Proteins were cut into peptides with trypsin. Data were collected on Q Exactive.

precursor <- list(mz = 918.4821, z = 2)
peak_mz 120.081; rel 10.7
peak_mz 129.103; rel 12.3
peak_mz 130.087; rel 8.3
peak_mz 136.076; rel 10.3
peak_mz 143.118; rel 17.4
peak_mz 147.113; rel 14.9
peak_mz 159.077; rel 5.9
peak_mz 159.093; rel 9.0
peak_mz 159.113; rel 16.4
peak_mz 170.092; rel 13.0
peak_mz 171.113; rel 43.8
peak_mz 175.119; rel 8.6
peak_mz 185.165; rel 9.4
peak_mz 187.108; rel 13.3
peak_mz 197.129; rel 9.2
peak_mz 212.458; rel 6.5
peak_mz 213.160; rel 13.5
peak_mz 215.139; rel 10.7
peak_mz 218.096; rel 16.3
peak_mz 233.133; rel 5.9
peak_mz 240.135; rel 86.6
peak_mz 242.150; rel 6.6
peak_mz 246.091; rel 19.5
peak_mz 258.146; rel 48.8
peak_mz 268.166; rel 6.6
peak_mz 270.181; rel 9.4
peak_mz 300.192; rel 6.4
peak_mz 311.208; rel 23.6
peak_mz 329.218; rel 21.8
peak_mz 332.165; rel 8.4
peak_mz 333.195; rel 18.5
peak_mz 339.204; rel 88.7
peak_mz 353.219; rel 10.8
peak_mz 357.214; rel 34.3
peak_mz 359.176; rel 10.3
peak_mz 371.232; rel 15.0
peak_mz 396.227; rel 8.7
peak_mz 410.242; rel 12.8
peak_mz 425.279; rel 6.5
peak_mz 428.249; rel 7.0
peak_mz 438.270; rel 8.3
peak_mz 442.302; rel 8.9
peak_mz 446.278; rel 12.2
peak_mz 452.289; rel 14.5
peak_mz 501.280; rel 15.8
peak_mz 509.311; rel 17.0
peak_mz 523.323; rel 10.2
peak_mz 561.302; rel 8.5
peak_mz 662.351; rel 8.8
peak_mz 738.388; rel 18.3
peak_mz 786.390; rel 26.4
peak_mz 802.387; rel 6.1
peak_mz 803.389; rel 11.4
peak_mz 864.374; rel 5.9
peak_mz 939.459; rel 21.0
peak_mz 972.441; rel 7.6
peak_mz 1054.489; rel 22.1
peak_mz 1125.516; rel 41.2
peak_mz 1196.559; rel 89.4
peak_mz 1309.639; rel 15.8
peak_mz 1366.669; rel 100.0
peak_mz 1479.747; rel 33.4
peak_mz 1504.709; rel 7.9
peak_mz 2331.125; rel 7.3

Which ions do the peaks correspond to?
y12 1366.669
y10 1196.559
b4-H2O 339.204
b3-H2O 240.135
b3 258.146
b2 171.113
y9 1125.516
b4 357.214
y13 1479.747
y8 1054.489
a4 329.218
y7 939.459
y2 333.195
a2 143.118
b6-H2O 509.311
int(SV-CO) 159.113
y11 1309.639
int(ASVI) 371.232
y1 147.113
b5-H2O 452.289
int(VI) 213.160
int(SV) 187.108
y1-H2O 129.103
y3 446.278
imm. Y 136.076
int(VI-CO) 185.165
int(VIG) 270.181
imm. W 159.093
y5 662.351
y4 561.302
y1-NH3 130.087
int(GIA) 242.150
int(SVI) 300.192
int(AS) 159.077

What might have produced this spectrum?
1. VASVIGIAADYNTDLWK (confidence 99%)

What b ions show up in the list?
b2, b3 and b4.